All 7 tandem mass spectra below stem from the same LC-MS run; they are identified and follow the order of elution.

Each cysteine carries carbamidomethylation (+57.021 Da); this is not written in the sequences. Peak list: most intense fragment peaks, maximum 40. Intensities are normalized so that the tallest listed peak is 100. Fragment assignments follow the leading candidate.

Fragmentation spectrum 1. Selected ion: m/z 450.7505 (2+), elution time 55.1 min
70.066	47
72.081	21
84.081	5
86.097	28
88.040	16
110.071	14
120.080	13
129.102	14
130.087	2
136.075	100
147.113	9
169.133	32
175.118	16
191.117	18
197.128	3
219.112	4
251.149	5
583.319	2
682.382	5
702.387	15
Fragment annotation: [(147.11, "y1 +K"), (583.32, "y5"), (682.38, "y6 +V"), (219.11, "b2 +AF"), (129.10, "y1-H2O"), (130.09, "y1-NH3"), (191.12, "a2"), (72.08, "imm. V"), (84.08, "imm. K-NH3"), (86.10, "imm. L/I"), (110.07, "imm. H"), (120.08, "imm. F")]
Top candidate: AFVLHGEK
Confidence: good
Close rivals: nothing close
Modified residues: none | Molecular formula: C42H65N11O11 | Bonds covered: 3 of 7 | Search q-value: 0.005

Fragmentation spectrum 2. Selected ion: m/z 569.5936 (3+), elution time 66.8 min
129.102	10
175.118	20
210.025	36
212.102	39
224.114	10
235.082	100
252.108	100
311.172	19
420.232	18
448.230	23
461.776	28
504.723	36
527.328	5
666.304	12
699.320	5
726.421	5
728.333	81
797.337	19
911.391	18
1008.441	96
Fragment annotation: [(175.12, "y1 +R"), (666.30, "y5"), (797.34, "y6 +M"), (911.39, "y7 +N"), (1008.44, "y8 +P"), (504.72, "y8^2"), (728.33, "y12^2"), (252.11, "b2 +NH"), (235.08, "b2-NH3"), (224.11, "a2"), (212.10, "internal-PN"), (311.17, "internal-PNV"), (448.23, "internal-HPNV")]
Top candidate: NHPNVHPNMTCMVR
Confidence: good
Close rivals: nothing close
Modified residues: only the fixed ones | Molecular formula: C69H111N25O20S3 | Bonds covered: 6 of 13 | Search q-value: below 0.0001

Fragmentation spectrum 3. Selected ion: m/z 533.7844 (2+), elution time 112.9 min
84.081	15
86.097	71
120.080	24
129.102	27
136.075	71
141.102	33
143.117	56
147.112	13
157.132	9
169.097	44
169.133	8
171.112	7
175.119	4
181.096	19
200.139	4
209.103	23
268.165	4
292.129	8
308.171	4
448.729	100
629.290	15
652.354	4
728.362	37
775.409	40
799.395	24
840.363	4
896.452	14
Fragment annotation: [(147.11, "y1 +K"), (629.29, "y5"), (728.36, "y6 +V"), (799.40, "y7 +A"), (896.45, "y8 +P"), (448.73, "y8^2"), (171.11, "b2 +GL"), (268.17, "b3 +P"), (129.10, "y1-H2O"), (143.12, "a2"), (141.10, "internal-PA-CO"), (169.10, "internal-PA"), (84.08, "imm. K-NH3"), (86.10, "imm. L/I"), (136.08, "imm. Y")]
Top candidate: GLPAVMYSTK
Confidence: firm
Close rivals: nothing close
Modified residues: none | Molecular formula: C48H79N11O14S | Bonds covered: 5 of 9 | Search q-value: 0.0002

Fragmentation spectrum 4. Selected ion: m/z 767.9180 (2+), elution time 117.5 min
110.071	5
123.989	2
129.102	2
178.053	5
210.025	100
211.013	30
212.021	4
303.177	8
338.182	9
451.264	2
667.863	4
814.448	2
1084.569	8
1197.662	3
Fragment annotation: [(303.18, "y2 +QR"), (814.45, "y7"), (1084.57, "y10 +GNV"), (1197.66, "y11 +L"), (667.86, "y12^2 +H"), (338.18, "b3 +SLH"), (451.26, "b4 +L"), (110.07, "imm. H")]
Top candidate: SLHLGNVVVTPDQR
Confidence: good
Close rivals: nothing close
Modified residues: none | Molecular formula: C66H111N21O21 | Bonds covered: 5 of 13 | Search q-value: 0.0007

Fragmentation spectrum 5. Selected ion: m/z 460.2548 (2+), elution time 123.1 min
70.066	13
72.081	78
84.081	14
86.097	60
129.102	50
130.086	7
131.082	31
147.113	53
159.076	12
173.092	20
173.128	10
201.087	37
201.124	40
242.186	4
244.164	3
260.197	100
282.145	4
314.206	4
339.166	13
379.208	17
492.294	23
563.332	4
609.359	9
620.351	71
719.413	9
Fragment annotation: [(379.21, "y3 +FGR"), (492.29, "y4 +L"), (563.33, "y5 +A"), (620.35, "y6 +G"), (719.41, "y7 +V"), (201.09, "b2 +EA"), (282.15, "b3-H2O"), (339.17, "b4-H2O"), (173.09, "a2"), (72.08, "imm. V"), (86.10, "imm. L/I")]
Top candidate: EAVGALFGR
Confidence: firm
Close rivals: nothing close
Modified residues: none | Molecular formula: C41H66N12O12 | Bonds covered: 5 of 8 | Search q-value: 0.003

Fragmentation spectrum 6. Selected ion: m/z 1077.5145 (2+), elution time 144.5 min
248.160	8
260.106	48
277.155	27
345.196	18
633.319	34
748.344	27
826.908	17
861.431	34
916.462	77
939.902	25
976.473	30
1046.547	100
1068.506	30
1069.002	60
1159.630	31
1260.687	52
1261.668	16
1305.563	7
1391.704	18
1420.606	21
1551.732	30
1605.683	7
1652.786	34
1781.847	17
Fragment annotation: [(248.16, "y2 +TK"), (633.32, "y5 +QEQ"), (748.34, "y6 +D"), (861.43, "y7 +L"), (1046.55, "y9 +GK"), (1159.63, "y10 +L"), (1260.69, "y11 +T"), (1391.70, "y12 +M"), (1551.73, "y13 +C"), (1652.79, "y14 +T"), (826.91, "y14^2"), (1781.85, "y15 +E"), (976.47, "y17^2 +GL"), (260.11, "b3 +AMG"), (1068.51, "p-H2O^2"), (1069.00, "p-NH3^2")]
Top candidate: AMGLETCMTLGKLDQEQTK
Confidence: firm
Close rivals: nothing close
Modified residues: only the fixed ones | Molecular formula: C88H152N24O32S3 | Bonds covered: 13 of 18 | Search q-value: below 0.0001

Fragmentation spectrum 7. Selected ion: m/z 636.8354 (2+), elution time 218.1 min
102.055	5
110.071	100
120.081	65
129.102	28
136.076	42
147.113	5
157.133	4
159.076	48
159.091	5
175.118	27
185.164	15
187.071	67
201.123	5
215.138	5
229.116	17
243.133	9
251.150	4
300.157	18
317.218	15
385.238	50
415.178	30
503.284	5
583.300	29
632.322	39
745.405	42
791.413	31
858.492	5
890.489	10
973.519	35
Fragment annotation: [(147.11, "y1 +K"), (317.22, "y3 +LG"), (503.28, "y5 +AD"), (632.32, "y6 +E"), (745.41, "y7 +I"), (858.49, "y8 +L"), (973.52, "y9 +D"), (187.07, "b2 +DA"), (300.16, "b3 +L"), (415.18, "b4 +D"), (129.10, "y1-H2O"), (159.08, "a2"), (201.12, "internal-LD-CO"), (215.14, "internal-IE-CO"), (229.12, "internal-LD"), (243.13, "internal-IE"), (102.06, "imm. E")]
Top candidate: DALDLIEADLGK
Confidence: firm
Close rivals: nothing close
Modified residues: none | Molecular formula: C55H93N13O21 | Bonds covered: 8 of 11 | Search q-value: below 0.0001

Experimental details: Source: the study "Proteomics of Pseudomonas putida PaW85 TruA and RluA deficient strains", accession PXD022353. Sample: Pseudomonas putida KT2440. Sample details: strain: PaW85 (KT2440 isogenic); material: whole cells; genotype: rluA deletion; medium: M9 glucose + casamino acids; time: mid-log phase. Enzyme used for proteolysis: trypsin. Which instrument? LTQ Orbitrap XL.